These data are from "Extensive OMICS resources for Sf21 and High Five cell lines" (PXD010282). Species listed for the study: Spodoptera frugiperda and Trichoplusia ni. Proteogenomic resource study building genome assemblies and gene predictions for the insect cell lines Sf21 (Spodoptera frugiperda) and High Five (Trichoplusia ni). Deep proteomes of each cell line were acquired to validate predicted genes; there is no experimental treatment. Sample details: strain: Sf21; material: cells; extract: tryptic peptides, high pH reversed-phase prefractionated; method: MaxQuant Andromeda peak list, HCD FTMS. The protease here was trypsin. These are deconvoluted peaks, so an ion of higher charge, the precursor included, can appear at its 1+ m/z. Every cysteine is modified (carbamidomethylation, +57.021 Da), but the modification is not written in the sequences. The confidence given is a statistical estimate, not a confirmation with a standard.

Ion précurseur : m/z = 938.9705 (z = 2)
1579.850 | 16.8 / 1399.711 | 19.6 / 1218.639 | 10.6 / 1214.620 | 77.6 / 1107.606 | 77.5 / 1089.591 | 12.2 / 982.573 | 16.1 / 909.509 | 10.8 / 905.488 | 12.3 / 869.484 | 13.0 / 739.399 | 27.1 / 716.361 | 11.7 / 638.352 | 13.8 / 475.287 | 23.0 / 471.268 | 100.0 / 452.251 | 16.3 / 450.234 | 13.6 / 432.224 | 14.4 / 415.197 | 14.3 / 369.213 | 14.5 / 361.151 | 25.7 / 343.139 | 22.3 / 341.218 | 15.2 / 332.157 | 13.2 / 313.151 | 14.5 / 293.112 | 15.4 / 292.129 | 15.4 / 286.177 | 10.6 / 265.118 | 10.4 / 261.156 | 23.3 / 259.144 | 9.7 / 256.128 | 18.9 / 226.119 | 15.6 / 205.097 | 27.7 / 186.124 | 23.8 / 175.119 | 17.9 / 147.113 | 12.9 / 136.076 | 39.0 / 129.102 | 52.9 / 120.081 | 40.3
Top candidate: FGSSVYEPTGITYTLNK
Conf.: high, 99%
Next best: -
Formula: C86H129N19O28; Precursor mass error: +0.5 ppm; Bond coverage: 10 of 16; From protein: tRNA pseudouridine synthase (LOC118266660, A0A9R0D0H9); Residues: 79-95; Species: Spodoptera frugiperda; Order taken from the database: F1-G2, S4-V5, Y6-E7, P8-T9, G10-I11, T14-L15
Marked peaks: 120.081: imm F; 129.102: y1-H2O; 136.076: imm Y; 147.113: y1; 205.097: b2; 256.128: internal PTG; 261.156: y2; 265.118: internal TY; 292.129: b3; 293.112: internal YE; 361.151: b4-H2O; 369.213: internal PTGI; 475.287: y4; 638.352: y5; 739.399: y6; 909.509: y8; 1089.591: y10-H2O; 1107.606: y10; 1218.639: y11-H2O; 1399.711: y12